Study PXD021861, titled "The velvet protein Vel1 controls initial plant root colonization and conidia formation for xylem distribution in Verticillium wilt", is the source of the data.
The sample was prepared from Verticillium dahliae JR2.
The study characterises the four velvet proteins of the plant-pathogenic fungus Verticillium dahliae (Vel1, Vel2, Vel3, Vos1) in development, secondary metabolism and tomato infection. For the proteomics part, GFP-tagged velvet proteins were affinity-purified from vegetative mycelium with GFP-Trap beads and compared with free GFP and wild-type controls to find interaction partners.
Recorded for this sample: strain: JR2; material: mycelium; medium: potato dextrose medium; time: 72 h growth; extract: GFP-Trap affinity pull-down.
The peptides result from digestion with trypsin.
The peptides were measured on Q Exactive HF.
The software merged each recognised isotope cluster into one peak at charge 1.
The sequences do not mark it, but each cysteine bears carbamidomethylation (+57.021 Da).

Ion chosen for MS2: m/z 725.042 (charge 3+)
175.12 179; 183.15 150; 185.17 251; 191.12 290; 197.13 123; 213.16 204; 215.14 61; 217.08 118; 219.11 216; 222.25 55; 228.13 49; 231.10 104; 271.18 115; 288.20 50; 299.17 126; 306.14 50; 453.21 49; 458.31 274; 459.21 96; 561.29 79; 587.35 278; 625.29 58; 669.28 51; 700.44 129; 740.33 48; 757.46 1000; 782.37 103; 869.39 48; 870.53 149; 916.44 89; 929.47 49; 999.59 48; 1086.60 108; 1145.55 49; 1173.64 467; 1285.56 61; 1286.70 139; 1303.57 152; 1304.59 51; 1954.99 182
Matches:
#1 FASELSDHLSSEIGLEAVLR (confidence 99%)
Formula: C95H153N25O33
Calculated mass: 2172.1063 Da
Explained intensity: 75%
Protein: Protein transport protein SEC24 (BJF96_g10004, A0A2J8DY81)
Position in protein: 583-602
Precursor neutral mass: 2172.104 Da
Order not shown by the fragments: F1-A2, E4-L9, A17-V18
Marked peaks:
175.12 179 [y1]; 183.15 150 [none]; 185.17 251 [internal VL-CO]; 191.12 290 [a2]; 197.13 123 [none]; 213.16 204 [internal VL]; 215.14 61 [none]; 217.08 118 [internal SE]; 219.11 216 [b2]; 222.25 55 [none]; 228.13 49 [none]; 231.10 104 [none]; 271.18 115 [y2-NH3]; 288.20 50 [y2]; 299.17 126 [none]; 306.14 50 [b3]; 453.21 49 [internal LSDH]; 458.31 274 [y4]; 459.21 96 [none]; 561.29 79 [none]; 587.35 278 [y5]; 625.29 58 [none]; 669.28 51 [none]; 700.44 129 [y6]; 740.33 48 [none]; 757.46 1000 [y7]; 782.37 103 [none]; 869.39 48 [b8-H2O]; 870.53 149 [y8]; 916.44 89 [none]; 929.47 49 [none]; 999.59 48 [y9]; 1086.60 108 [y10]; 1145.55 49 [none]; 1173.64 467 [y11]; 1285.56 61 [b12-H2O]; 1286.70 139 [none]; 1303.57 152 [b12]; 1304.59 51 [none]; 1954.99 182 [y18]